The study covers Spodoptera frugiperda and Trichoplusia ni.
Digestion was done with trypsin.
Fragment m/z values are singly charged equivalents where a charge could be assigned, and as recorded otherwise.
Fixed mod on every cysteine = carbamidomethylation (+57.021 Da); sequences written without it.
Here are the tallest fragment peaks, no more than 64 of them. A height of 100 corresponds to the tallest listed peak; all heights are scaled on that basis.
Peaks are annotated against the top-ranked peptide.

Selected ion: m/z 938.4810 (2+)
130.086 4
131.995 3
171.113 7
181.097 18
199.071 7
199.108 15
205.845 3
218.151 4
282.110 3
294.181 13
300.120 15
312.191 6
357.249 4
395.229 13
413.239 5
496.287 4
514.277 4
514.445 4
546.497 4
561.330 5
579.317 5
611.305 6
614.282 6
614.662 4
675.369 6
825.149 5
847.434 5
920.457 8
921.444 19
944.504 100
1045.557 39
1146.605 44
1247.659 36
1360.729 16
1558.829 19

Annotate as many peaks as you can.
944.504: y9+
1146.605: y11+
1045.557: y10+
1247.659: y12+
1558.829: y15+
181.097: internal TP-H2O
1360.729: y13+
199.108: internal TP
300.120: b3-H2O+
294.181: internal PTL-H2O
171.113: internal TP-CO
199.071: b2-H2O+
312.191: internal PTL
614.282: internal PATNTE
675.369: y6+
611.305: b6-H2O+
561.330: y5+
413.239: internal TPTL
514.277: y10-H2O++
218.151: y2+
130.086: y1-NH3+

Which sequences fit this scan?
#1 DTTPTLTTTPATNTEIAK	high

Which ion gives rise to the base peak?
Ion y9+ is the peak at m/z 944.504: the last 9 residues (PATNTEIAK), charge 1+.